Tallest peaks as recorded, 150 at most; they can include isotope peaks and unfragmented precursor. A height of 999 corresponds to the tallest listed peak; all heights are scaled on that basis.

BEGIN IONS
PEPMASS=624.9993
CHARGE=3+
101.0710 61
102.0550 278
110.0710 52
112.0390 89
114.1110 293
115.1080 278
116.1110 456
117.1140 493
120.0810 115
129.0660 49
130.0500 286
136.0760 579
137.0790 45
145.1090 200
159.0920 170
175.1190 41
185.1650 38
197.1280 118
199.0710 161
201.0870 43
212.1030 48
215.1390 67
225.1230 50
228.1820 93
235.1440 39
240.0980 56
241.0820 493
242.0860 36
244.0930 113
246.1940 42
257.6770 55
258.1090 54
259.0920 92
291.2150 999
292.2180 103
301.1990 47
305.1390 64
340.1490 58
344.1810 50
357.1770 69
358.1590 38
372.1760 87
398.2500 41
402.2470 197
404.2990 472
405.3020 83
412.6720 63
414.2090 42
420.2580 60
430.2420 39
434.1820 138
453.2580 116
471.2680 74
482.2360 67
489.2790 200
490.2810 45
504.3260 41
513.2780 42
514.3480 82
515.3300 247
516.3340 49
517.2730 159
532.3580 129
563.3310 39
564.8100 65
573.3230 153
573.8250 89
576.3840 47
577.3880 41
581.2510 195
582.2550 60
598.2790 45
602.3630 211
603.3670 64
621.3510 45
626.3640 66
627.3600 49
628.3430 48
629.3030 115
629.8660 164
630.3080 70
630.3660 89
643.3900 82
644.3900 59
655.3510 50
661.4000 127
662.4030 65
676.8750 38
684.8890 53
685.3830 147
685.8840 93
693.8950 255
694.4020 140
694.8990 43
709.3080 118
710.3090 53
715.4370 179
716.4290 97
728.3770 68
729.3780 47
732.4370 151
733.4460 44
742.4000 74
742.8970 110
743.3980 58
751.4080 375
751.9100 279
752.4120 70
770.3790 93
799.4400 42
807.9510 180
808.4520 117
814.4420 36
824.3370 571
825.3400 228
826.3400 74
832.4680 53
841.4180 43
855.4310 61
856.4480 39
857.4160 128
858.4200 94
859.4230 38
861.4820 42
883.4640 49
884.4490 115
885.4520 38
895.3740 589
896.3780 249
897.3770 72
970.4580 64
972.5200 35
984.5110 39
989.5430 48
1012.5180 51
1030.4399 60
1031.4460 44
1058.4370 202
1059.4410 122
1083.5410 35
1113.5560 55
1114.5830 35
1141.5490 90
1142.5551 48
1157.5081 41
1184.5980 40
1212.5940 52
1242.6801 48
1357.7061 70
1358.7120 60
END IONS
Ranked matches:
1. (ac)-SELDQLRQEAEQLK(itraq4) [99%]
Modified residues: acetylation on the N-terminus and an iTRAQ 4-plex tag on K14
Explained intensity: 54%
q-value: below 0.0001
Protein: Guanine nucleotide-binding protein G(I)/G(S)/G(T) subunit beta-1 (Gnb1, P62874)
Protein positions: 2-15
Protein's organism: Mus musculus
Precursor neutral mass: 1871.976 Da
Residues whose order the peaks leave open: none
Assigned peaks: 101.0710 imm. Q, 102.0550 a1, 114.1110 reporter ion, 115.1080 reporter ion, 116.1110 reporter ion, 117.1140 reporter ion, 130.0500 b1, 145.1090 intact tag, 201.0870 EA internal, 240.0980 QE-H2O internal, 241.0820 b2-H2O, 242.0860 b2-H2O iso1, 244.0930 DQ internal, 258.1090 QE internal, 259.0920 b2, 291.2150 y1, 292.2180 y1 iso1, 340.1490 ELD-H2O internal, 344.1810 a3, 357.1770 LDQ internal, 358.1590 ELD internal, 372.1760 b3, 398.2500 QLR internal, 404.2990 y2, 405.3020 y2 iso1, 414.2090 RQE internal, 513.2780 DQLR internal, 514.3480 y3-H2O, 515.3300 y3-NH3, 516.3340 y3-NH3 iso1, 532.3580 y3, 564.8100 y8-NH3++, 573.3230 y8++, 573.8250 y8++ iso1, 598.2790 b10-NH3++, 621.3510 y9-NH3++, 629.8660 y9++, 630.3660 y9++ iso1, 643.3900 y4-H2O, 644.3900 y4-H2O iso1, 661.4000 y4, 662.4030 y4 iso1, 684.8890 y10-H2O++, 685.3830 y10-NH3++, 685.8840 y10-NH3++ iso1, 693.8950 y10++, 694.4020 y10++ iso1, 694.8990 y10++ iso2, 732.4370 y5, 733.4460 y5 iso1, 742.4000 y11-H2O++, 742.8970 y11-NH3++, 743.3980 y11-NH3++ iso1, 751.4080 y11++, 751.9100 y11++ iso1, 752.4120 y11++ iso2, 799.4400 y12-NH3++, 807.9510 y12++, 808.4520 y12++ iso1, 856.4480 a7, 861.4820 y6, 884.4490 b7, 885.4520 b7 iso1, 972.5200 y7-NH3, 989.5430 y7, 1113.5560 a9, 1141.5490 b9, 1142.5551 b9 iso1, 1184.5980 a10, 1212.5940 b10

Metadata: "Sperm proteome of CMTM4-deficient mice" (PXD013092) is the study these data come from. The biological source of the sample is Mus musculus. Experimental condition: material: sperm; itraq mix: Cmtm4 knockout and wild type. The protease here was trypsin. The instrument in this experiment was Q Exactive.